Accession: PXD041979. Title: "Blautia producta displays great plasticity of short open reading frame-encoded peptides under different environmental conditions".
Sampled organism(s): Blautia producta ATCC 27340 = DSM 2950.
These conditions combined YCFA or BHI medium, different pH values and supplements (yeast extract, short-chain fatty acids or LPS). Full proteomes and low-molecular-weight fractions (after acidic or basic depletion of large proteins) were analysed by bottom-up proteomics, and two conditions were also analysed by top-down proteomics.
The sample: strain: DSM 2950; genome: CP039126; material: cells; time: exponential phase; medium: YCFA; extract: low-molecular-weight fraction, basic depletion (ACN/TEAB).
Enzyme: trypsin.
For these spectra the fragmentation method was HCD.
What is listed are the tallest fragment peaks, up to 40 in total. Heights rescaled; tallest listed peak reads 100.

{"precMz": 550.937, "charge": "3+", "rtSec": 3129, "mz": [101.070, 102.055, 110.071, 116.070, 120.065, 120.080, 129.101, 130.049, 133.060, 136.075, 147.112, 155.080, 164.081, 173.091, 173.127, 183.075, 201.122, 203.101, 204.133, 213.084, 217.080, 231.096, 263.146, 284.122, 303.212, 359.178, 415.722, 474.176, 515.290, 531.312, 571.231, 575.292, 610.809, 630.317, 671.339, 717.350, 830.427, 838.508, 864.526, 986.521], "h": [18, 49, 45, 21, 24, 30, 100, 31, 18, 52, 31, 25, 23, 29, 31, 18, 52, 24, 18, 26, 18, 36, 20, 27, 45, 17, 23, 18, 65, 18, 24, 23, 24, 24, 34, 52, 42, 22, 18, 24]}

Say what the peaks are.
303.212 is y(2) +KR, 515.290 is y(4) +PD, 630.317 is y(5) +D, 717.350 is y(6) +S, 359.178 is y(6)++, 830.427 is y(7) +L, 415.722 is y(7)++, 986.521 is y(9) +GV, 575.292 is y(10)++ +Y, 610.809 is y(11)++ +A, 183.075 is b(2)-H2O, 284.122 is b(3)-H2O, 102.055 is a(1), 173.091 is a(2), 173.127 is int(LS-CO), 201.122 is int(LS), 203.101 is int(TE-CO), 213.084 is int(DP), 231.096 is int(TE), 136.075 is imm. Y

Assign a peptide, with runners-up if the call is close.
EATEAYGVLSDPDKR
Chance of being right: 99%
Not ruled out: -